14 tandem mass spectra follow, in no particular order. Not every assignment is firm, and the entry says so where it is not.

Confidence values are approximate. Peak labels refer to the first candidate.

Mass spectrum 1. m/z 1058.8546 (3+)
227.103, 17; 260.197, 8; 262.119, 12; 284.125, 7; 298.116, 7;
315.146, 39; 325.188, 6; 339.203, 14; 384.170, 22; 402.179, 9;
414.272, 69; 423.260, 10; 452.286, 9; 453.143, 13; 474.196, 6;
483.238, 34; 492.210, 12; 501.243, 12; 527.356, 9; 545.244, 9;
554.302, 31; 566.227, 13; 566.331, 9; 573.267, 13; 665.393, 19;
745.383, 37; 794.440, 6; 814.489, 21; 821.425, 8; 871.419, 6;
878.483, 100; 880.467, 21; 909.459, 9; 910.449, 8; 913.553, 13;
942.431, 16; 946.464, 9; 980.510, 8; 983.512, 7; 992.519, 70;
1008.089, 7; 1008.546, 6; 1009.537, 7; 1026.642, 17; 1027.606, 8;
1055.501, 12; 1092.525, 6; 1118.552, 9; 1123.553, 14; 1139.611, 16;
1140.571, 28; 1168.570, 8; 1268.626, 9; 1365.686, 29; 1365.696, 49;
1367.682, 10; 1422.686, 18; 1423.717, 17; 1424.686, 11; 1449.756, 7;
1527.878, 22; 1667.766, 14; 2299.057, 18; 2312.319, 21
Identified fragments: y2 +LK = 260.20 | y3 +Y = 423.26 | y4 +M = 554.30 | y7 +PNI = 878.48 | y8 +N = 992.52 | y9 +F = 1139.61 | y10 +E = 1268.63 | y11 +P = 1365.69 | y12 +G = 1422.69 | y20^2 = 1168.57 | b2 +WQ = 315.15 | b3 +S = 402.18 | b4 +V = 501.24 | b2-NH3 = 298.12 | b3-H2O = 384.17 | b4-H2O = 483.24 | b7-H2O = 821.43 | int. EGP = 284.13 | int. PNI = 325.19 | int. PLQ = 339.20 | int. PLQL = 452.29 | int. PLQLN = 566.33
Possible identities:
  WQSVPLQLNVEDVDEGPEFNPNIMYLK, firm
Intensity explained: 43% | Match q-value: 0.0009 | Residues whose order the peaks leave open: W1-Q2, P5-Q7, L8-E15, P21-I23, L26-K27

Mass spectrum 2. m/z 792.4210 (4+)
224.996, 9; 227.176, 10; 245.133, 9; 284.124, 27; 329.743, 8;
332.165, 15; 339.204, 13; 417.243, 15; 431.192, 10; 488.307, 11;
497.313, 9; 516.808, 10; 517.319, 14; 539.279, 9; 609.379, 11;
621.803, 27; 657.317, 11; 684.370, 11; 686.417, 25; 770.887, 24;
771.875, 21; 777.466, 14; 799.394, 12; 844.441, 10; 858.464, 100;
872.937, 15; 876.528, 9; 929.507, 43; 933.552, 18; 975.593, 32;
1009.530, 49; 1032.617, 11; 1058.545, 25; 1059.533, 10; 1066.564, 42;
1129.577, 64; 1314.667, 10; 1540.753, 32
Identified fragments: y3 +ELR = 417.24 | y6 +GLV = 686.42 | y8 +GD = 858.46 | y9 +A = 929.51 | y10 +E = 1058.55 | y11 +A = 1129.58 | b5 = 497.31
Possible identities:
  QAAIISAEGDSQAALLIANSLAEAGDGLVELR, tentative

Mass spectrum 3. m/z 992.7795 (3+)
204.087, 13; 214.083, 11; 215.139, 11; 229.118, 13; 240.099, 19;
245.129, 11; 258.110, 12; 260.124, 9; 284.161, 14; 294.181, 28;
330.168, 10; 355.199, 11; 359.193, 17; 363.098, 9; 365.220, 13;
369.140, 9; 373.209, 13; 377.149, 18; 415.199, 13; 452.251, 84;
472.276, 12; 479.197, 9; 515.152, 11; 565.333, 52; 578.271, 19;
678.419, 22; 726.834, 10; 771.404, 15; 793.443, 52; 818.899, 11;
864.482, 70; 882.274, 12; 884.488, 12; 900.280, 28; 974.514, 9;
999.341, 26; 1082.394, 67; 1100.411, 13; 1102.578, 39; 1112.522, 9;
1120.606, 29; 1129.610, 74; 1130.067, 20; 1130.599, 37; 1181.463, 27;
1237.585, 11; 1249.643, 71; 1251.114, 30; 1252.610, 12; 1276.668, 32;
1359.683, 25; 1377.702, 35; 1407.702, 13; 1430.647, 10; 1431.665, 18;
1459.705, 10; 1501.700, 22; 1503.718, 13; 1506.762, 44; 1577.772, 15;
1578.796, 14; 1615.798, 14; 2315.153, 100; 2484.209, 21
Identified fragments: y2 +FK = 294.18 | y3 +A = 365.22 | y4 +S = 452.25 | y5 +L = 565.33 | y6 +I = 678.42 | y7 +D = 793.44 | y8 +A = 864.48 | y10 +QQ = 1120.61 | y11 +E = 1249.64 | y12 +Q = 1377.70 | y13 +E = 1506.76 | y14 +A = 1577.77 | b3 +C[+57.0215]DS = 363.10 | b7 = 900.28 | b8 +V = 999.34 | b9 +T = 1100.41 | y9-H2O = 974.51 | y10-H2O = 1102.58 | y12-H2O = 1359.68 | b7-H2O = 882.27 | b9-H2O = 1082.39 | b10-H2O = 1181.46 | int. EV = 229.12 | int. EQ-H2O = 240.10 | int. EQ = 258.11 | int. EVT = 330.17
Possible identities:
  C[+57.0215]DSC[+57.0215]TFEVTVEAAEQEQQADILSAFK, firm
Intensity explained: 54% | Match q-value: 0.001 | Residues whose order the peaks leave open: C1-S3, C4-E7, V10-A12, F25-K26

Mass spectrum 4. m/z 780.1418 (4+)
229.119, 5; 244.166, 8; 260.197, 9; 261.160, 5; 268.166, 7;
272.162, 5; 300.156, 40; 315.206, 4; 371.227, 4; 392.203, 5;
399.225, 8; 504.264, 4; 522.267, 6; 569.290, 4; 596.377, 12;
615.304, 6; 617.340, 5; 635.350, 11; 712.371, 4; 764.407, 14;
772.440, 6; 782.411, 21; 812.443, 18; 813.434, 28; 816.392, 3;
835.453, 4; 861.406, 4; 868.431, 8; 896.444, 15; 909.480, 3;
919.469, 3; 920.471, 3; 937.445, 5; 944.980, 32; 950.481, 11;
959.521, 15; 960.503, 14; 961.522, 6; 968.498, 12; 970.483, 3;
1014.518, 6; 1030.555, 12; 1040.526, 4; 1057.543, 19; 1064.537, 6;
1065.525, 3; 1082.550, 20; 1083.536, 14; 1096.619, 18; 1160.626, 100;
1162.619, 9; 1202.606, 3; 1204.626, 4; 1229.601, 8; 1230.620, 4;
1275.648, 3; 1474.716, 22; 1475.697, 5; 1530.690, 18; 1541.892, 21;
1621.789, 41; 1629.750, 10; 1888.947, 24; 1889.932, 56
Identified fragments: y2 +IK = 260.20 | y7 = 919.47 | y12 = 1474.72 | y13 +F = 1621.79 | y15^2 +GI = 896.44 | y16 +P = 1888.95 | y16^2 = 944.98 | b5 = 522.27 | b6 +I = 635.35 | b7 +F = 782.41 | b8 +W = 968.50 | b9 +N = 1082.55 | b10 +F = 1229.60 | b10^2 = 615.30 | b5-H2O = 504.26 | b6-H2O = 617.34 | b7-H2O = 764.41 | b8-H2O = 950.48 | b9-H2O = 1064.54 | b9-NH3 = 1065.53 | int. PGI = 268.17 | y7 isotope = 920.47
Possible identities:
  EAALHIFWNFPGIFGNQQQHYMEVIK, good
Intensity explained: 35% | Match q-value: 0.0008 | Residues whose order the peaks leave open: E1-H5, G12-I13, G15-Q19, H20-V24, I25-K26

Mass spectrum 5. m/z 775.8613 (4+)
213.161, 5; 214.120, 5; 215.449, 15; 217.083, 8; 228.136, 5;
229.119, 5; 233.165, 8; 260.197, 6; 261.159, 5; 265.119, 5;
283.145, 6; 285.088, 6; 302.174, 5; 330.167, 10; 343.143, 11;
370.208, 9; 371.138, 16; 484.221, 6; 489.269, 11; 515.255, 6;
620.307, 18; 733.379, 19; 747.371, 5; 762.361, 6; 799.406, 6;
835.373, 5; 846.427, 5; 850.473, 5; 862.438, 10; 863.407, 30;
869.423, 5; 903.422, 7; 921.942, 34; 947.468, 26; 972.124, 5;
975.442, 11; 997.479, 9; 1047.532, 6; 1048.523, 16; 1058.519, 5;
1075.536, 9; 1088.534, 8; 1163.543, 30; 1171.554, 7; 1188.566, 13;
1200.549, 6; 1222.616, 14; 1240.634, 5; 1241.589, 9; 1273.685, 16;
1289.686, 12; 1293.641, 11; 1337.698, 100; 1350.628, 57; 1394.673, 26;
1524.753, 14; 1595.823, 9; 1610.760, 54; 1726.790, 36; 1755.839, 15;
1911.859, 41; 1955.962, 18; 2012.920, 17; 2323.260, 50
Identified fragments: y11 = 1293.64 | y12 +T = 1394.67 | y13^2 +E = 762.36 | y14 +S = 1610.76 | y15^2 +D = 863.41 | y16 +W = 1911.86 | y17 +T = 2012.92 | b8 = 975.44 | b9 +I = 1088.53 | b10-H2O = 1171.55
Possible identities:
  STFQTHLC[+57.0215]ITWDSETGLTGFWEDGRR, good
Intensity explained: 22% | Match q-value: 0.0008 | Residues whose order the peaks leave open: S1-C8, G16-R26

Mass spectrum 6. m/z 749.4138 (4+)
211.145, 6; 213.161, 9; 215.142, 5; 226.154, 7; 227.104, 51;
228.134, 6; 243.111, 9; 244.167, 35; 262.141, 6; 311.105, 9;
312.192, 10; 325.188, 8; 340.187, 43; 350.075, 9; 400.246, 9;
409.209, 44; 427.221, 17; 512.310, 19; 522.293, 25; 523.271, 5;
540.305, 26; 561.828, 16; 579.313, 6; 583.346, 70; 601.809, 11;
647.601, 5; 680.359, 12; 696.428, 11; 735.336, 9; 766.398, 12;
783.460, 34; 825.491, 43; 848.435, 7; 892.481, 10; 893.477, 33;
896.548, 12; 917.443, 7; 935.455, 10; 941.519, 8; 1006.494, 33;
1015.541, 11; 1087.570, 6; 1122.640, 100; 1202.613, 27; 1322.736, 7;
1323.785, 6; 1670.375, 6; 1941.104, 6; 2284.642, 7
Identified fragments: y2 +PK = 244.17 | y5 +PEI = 583.35 | y6 +L = 696.43 | y7 +S = 783.46 | y8 +I = 896.55 | y10 +PE = 1122.64 | y10^2 = 561.83 | b2 +IV = 213.16 | b6 = 735.34 | b7 +I = 848.44 | b8 +S = 935.46 | b9 +A = 1006.49 | y2-H2O = 226.15 | b8-H2O = 917.44 | b11-H2O = 1202.61 | int. LP = 211.15 | int. IT = 215.14 | int. PE = 227.10 | int. YM[+15.9949] = 311.11 | int. TLP = 312.19 | int. LPE = 340.19 | int. PEIS = 427.22 | int. PEISL = 540.31
Possible identities:
  IVYM[+15.9949]PDISAITLPEISLPEISLPEIPK, good
Intensity explained: 63% | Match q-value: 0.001 | Residues whose order the peaks leave open: I1-V2, Y3-D6, I10-L17, P18-E19, P23-I25, P26-K27

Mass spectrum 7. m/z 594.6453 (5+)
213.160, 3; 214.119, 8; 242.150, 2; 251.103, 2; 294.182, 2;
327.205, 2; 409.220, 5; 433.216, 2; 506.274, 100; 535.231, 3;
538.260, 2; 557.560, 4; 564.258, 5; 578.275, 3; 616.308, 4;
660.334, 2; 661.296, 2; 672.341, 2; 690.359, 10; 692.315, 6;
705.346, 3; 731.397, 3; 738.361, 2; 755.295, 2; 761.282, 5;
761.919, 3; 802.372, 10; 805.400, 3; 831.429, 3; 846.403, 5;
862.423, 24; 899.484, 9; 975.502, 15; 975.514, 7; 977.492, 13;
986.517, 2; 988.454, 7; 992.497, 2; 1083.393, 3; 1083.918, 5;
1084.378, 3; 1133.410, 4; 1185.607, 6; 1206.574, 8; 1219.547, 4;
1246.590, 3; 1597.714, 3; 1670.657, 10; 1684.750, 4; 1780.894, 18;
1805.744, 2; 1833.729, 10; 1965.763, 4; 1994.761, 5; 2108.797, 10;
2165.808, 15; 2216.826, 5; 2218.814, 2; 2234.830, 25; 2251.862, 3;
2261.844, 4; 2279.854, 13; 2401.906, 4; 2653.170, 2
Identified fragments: y3 +SFR = 409.22 | y4 +P = 506.27 | y6 +PS = 690.36 | b2 +YS = 251.10 | b4 +FH = 535.23 | b9 = 1133.41 | b14 = 1670.66 | b14^3 = 557.56 | b15 +Y = 1833.73 | b17 +C[+57.0215]D = 2108.80 | b18 +G = 2165.81 | b19 +N = 2279.85 | y6-H2O = 672.34 | b19-H2O = 2261.84 | a15 = 1805.74 | a19 = 2251.86
Possible identities:
  YSFHGDC[+57.0215]EHTLAHDYC[+57.0215]DGNPSPSFR, good
Intensity explained: 43% | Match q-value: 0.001 | Residues whose order the peaks leave open: Y1-S2, F3-H4, G5-H9, T10-D14, C16-D17, P20-S21, S23-R25

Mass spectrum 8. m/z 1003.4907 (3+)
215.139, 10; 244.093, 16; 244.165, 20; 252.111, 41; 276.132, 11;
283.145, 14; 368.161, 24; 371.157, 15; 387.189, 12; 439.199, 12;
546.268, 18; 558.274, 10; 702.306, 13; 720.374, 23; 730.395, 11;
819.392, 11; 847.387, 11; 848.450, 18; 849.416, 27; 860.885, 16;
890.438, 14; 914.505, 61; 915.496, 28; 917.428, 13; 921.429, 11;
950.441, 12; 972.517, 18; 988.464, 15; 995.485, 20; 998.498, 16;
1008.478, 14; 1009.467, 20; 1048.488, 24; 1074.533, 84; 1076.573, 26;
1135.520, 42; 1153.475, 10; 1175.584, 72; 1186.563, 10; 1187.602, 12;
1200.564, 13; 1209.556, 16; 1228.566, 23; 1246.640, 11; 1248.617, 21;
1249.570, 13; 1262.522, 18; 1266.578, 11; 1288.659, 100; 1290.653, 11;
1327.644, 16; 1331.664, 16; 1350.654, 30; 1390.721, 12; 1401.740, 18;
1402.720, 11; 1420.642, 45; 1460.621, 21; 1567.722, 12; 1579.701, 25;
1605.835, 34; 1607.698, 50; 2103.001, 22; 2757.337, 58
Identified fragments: y9 = 914.51 | y10 +C[+57.0215] = 1074.53 | y11 +T = 1175.58 | y12 +L = 1288.66 | y13 +I = 1401.74 | y15 +GF = 1605.84 | y24 = 2757.34 | b2 +HN = 252.11 | b9 = 1153.48 | b11^2 +HL = 702.31 | b12 +G = 1460.62 | b13 +F = 1607.70 | b14^2 +I = 860.89 | b15^2 +L = 917.43 | b3-H2O = 371.16 | a13 = 1579.70 | int. LT = 215.14 | int. NE = 244.09
Possible identities:
  HNHGFMWNEHLGFILTC[+57.0215]PSNLGTGLR, good
Intensity explained: 45% | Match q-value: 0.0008 | Residues whose order the peaks leave open: H1-N2, H3-E9, H10-L11, P18-R26

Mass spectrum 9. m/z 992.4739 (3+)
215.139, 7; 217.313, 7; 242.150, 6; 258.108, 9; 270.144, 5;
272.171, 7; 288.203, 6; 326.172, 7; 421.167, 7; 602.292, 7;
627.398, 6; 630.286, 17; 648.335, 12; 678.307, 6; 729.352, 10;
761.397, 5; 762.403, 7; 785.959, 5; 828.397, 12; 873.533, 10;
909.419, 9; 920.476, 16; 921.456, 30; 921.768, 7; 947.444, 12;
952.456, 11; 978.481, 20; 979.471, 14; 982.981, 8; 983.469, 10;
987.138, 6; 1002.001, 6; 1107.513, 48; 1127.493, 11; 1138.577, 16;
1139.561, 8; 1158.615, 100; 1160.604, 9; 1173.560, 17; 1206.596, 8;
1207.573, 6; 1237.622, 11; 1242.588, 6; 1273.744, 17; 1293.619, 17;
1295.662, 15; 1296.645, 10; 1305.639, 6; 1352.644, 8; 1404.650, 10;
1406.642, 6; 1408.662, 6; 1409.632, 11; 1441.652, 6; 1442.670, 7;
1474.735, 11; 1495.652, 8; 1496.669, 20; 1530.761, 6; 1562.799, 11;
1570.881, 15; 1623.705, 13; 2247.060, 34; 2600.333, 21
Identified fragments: y11 = 1158.62 | y12 +H = 1295.66 | y12^2 = 648.34 | y17^2 = 952.46 | y18^2 +V = 1002.00 | y20 +DE = 2247.06 | b2 +TL = 215.14 | b5 +YDH = 630.29 | b6 +V = 729.35 | b15^2 = 909.42 | a5 = 602.29
Possible identities:
  TLYDHVDEVTC[+57.0215]LSFHPTEQILASGSR, good
Intensity explained: 28% | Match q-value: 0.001 | Residues whose order the peaks leave open: T1-L2, Y3-H5, D7-E8, T10-F14, P16-R26

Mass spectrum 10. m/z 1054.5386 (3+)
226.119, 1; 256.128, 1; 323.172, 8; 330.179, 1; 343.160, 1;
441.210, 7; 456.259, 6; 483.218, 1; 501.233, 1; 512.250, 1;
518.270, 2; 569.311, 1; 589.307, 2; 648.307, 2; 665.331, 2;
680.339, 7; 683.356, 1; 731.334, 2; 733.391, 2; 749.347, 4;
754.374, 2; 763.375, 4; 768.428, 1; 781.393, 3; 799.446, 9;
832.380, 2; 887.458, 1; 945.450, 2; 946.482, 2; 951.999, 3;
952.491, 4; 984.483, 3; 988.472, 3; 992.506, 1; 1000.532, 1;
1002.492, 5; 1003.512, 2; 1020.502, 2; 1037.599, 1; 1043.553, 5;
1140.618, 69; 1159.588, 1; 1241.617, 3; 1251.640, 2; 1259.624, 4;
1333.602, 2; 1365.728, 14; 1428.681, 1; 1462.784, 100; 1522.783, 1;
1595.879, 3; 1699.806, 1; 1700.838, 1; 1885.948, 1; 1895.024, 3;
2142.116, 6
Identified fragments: y5 = 518.27 | y6 +A = 589.31 | y8 +PL = 799.45 | y11 +PPF = 1140.62 | y13 +PQ = 1365.73 | y14 +P = 1462.78 | y18^2 = 952.00 | y21 +PAA = 2142.12 | b11 = 1020.50 | b14 +PAA = 1259.62 | y12-NH3 = 1251.64 | y18-NH3 = 1885.95 | b9-H2O = 754.37 | b11-H2O = 1002.49 | b14-H2O = 1241.62 | a11 = 992.51 | int. QP = 226.12 | int. PSA = 256.13 | int. QPP = 323.17 | int. PSAS = 343.16 | int. PSQQ = 441.21 | int. PSASSA = 501.23
Possible identities:
  ASIPSASSAFTPAAPSQQPPQPPFPLAGSAQR, good
Intensity explained: 76% | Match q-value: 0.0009 | Residues whose order the peaks leave open: A1-T11, P12-A14, P15-Q18, P20-Q21, P22-F24, P25-L26, G28-R32

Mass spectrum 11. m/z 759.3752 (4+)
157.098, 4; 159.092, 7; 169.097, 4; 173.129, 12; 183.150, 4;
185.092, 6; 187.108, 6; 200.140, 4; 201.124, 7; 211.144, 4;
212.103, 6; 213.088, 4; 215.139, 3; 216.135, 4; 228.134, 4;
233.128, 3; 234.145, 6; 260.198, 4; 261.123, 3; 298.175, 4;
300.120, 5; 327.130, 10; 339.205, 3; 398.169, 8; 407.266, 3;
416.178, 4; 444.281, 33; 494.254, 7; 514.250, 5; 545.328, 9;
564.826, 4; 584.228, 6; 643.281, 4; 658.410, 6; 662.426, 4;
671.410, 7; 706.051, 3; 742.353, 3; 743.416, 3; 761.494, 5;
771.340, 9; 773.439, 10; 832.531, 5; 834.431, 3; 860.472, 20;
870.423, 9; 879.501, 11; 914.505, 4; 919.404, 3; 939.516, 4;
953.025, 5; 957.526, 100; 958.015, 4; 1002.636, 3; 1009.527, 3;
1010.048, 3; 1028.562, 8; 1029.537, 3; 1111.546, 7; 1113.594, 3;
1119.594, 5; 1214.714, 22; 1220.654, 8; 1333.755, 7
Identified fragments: y2 +SK = 234.15 | y4 +PL = 444.28 | y5 +T = 545.33 | y6 +L = 658.41 | y7 +D = 773.44 | y8 +S = 860.47 | y9 +P = 957.53 | y10 +A = 1028.56 | b4 = 416.18 | y2-H2O = 216.14 | y9-H2O = 939.52 | b2-H2O = 213.09 | b3-H2O = 327.13 | b4-H2O = 398.17 | b6-H2O = 584.23 | int. PS-CO = 157.10 | int. AP = 169.10 | int. LS-CO = 173.13 | int. PL-CO = 183.15 | int. PS = 185.09 | int. VS = 187.11 | int. QV-CO = 200.14 | int. LS = 201.12 | int. PL = 211.14 | int. LT = 215.14 | int. QV = 228.13 | int. PLS = 298.18 | int. PSD = 300.12 | int. PSDLT = 514.25
Possible identities:
  ETNAGELQVSDGHFVQFFAPSDLTPLSK, good
Intensity explained: 62% | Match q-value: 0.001 | Residues whose order the peaks leave open: E1-A4, G5-F18, P25-L26, S27-K28

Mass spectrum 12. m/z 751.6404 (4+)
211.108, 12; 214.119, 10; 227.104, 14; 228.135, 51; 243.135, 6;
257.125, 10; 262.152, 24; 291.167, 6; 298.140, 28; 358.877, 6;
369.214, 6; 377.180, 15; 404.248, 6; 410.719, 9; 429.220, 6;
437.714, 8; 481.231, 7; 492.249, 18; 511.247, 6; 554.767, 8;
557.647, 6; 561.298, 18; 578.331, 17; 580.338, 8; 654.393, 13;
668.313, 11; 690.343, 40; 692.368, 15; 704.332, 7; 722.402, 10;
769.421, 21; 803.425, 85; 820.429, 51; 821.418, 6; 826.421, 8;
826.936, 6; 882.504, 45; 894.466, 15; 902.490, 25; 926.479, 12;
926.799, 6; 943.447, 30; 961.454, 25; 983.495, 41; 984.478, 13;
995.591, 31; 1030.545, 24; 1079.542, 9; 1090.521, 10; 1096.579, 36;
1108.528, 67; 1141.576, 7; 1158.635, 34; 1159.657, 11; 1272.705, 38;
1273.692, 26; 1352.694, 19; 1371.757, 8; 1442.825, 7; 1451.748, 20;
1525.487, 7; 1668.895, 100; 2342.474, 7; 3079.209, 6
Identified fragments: y3 +GSK = 291.17 | y4 +L = 404.25 | y6 +HL = 654.39 | y8 +LD = 882.50 | y9 +I = 995.59 | y10 +Y = 1158.64 | y11 +N = 1272.71 | y12 +V = 1371.76 | y13 +A = 1442.83 | y15 +PE = 1668.90 | b2 +IN = 228.14 | b7 = 769.42 | b2-NH3 = 211.11 | int. PEA = 298.14 | int. VNY = 377.18
Possible identities:
  INPPPHLTC[+57.0215]ASFPEAVNYILDHLLGSK, good
Intensity explained: 33% | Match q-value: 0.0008 | Residues whose order the peaks leave open: I1-N2, P3-L7, T8-F12, P13-E14, L20-D21, H22-L23, G25-K27

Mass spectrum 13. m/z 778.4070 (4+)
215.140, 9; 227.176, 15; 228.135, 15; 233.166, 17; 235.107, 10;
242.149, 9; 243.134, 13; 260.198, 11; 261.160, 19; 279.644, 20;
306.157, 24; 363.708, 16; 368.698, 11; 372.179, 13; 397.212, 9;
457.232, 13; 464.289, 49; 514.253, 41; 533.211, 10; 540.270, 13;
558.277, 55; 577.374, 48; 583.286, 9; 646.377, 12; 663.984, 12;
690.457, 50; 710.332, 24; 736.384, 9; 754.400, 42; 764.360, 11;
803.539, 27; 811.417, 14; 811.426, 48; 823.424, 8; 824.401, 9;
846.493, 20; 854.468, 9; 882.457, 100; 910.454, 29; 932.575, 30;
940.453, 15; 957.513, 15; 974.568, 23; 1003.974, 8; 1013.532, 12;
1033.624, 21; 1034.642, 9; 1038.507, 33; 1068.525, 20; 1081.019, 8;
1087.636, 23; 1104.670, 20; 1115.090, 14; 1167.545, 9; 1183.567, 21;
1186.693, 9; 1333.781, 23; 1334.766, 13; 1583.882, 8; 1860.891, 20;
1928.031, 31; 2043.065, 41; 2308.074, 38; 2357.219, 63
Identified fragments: y2 +IK = 260.20 | y4 +GF = 464.29 | y5 +I = 577.37 | y6 +L = 690.46 | y7 +I = 803.54 | y8 +E = 932.58 | y9 +T = 1033.62 | y10 +A = 1104.67 | y12 +TQ = 1333.78 | y17 = 1928.03 | y18 +D = 2043.07 | y19^2 +W = 1115.09 | y21 +GA = 2357.22 | b3 +RYH = 457.23 | b4 +T = 558.28 | b4^2 = 279.64 | b6 +PV = 754.40 | b7 +G = 811.42 | b8 +A = 882.46 | b9 +W = 1068.53 | b10 +D = 1183.57 | b13^2 +SEQ = 764.36 | b17^2 = 1003.97 | b20 +ATE = 2308.07 | y10-NH3 = 1087.64 | y18-NH3^2 = 1013.53 | b4-H2O = 540.27 | b6-H2O = 736.38 | b6-H2O^2 = 368.70 | b7-H2O^2 = 397.21 | b10-H2O^2 = 583.29 | b16-H2O = 1860.89 | b19-H2O^2 = 1081.02 | a8 = 854.47 | int. LT = 215.14 | int. IL = 227.18 | int. VGA = 228.14 | int. FI-CO = 233.17 | int. EI = 243.13 | int. FI = 261.16
Possible identities:
  RYHTPVGAWDSEQHLTQATEILIGFIK, firm
Intensity explained: 70% | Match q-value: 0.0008 | Residues whose order the peaks leave open: R1-H3, P5-V6, S11-Q13, H14-L15, T16-Q17, G24-F25, I26-K27

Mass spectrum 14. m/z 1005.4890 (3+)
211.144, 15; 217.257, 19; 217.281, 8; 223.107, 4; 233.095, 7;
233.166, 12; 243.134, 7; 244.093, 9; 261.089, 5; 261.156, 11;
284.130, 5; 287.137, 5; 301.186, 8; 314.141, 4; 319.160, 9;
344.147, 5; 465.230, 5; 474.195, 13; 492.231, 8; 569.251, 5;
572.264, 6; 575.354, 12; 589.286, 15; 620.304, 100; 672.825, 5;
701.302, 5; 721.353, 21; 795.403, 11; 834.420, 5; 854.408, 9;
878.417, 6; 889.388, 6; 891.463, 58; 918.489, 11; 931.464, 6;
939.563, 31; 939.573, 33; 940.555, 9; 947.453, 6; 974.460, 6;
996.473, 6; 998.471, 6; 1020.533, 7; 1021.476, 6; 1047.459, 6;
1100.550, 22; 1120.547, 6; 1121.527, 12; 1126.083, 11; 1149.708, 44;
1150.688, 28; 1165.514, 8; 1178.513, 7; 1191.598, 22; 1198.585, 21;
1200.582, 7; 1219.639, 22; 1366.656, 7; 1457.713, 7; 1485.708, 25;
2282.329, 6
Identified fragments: y3 +GDK = 319.16 | y6 +PGF = 620.30 | y7 +T = 721.35 | y8 +L = 834.42 | y9 +G = 891.46 | y12 +SQL = 1219.64 | y13 +M[+15.9949] = 1366.66 | b8 = 854.41 | b10 +FV = 1100.55 | b14 = 1485.71 | y19-H2O^2 = 998.47 | b9-H2O^2 = 492.23 | b16-H2O^2 = 889.39 | a14 = 1457.71 | int. PGFGD = 474.20
Possible identities:
  GVFHGIENFVNEAAYM[+15.9949]SQLGLTPGFGDK, good
Intensity explained: 39% | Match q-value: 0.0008 | Residues whose order the peaks leave open: G1-N8, F9-V10, N11-A14, S17-L19, P23-F25, G26-K28

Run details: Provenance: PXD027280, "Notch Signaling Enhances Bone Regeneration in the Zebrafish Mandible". The sample was obtained from Danio rerio. The study asks how Notch signaling affects bone regeneration after mandibular injury in zebrafish, using pharmacological Notch inhibition and conditional transgenic Notch stimulation. Proteomics of the regenerating mandible tissue was used to examine how Notch shapes the metabolic landscape of the callus. Protease: trypsin. Acquisition was done on Q Exactive HF. Fragments with a clear isotope pattern were recalculated as singly charged ions.